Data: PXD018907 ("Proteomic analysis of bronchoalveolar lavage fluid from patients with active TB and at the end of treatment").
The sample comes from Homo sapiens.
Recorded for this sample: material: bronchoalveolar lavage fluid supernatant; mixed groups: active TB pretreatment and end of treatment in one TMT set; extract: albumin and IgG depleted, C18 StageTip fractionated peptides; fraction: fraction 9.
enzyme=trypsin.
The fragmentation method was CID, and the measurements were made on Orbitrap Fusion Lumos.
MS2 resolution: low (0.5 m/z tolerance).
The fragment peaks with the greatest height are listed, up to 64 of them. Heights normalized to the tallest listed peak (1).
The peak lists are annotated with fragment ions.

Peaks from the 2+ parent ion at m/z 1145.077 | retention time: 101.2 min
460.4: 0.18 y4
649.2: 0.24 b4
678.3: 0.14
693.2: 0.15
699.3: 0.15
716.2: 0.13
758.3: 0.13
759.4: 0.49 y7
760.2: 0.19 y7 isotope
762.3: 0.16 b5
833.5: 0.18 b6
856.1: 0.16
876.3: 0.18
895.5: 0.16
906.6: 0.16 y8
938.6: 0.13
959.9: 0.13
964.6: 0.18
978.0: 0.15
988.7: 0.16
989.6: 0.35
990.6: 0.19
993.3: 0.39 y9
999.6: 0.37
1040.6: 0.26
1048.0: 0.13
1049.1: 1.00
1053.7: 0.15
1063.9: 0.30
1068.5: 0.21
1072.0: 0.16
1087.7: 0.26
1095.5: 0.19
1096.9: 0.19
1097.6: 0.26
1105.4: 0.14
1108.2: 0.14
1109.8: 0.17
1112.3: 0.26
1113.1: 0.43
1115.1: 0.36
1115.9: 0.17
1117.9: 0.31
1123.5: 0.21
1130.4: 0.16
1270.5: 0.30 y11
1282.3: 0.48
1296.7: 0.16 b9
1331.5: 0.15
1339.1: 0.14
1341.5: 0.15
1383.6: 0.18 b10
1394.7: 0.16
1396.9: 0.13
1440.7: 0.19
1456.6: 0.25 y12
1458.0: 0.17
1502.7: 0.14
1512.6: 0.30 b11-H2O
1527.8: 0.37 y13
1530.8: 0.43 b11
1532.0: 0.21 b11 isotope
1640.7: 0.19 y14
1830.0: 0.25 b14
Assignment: [+229.1629]-NTGFLAWYNSFPSDATLR
Probability: 90%
Monoisotopic mass: 2288.1429 Da; Explained intensity: 32%; Bond coverage: 8 of 17; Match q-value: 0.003; Protein: Scavenger receptor cysteine-rich domain-containing protein DMBT1 (DMBT1, Q9UGM3); Taxon: Homo sapiens; Cleavage: one end was not made by the enzyme; Order taken from the database: N1-F4, Y8-N9, P12-D14, A15-R18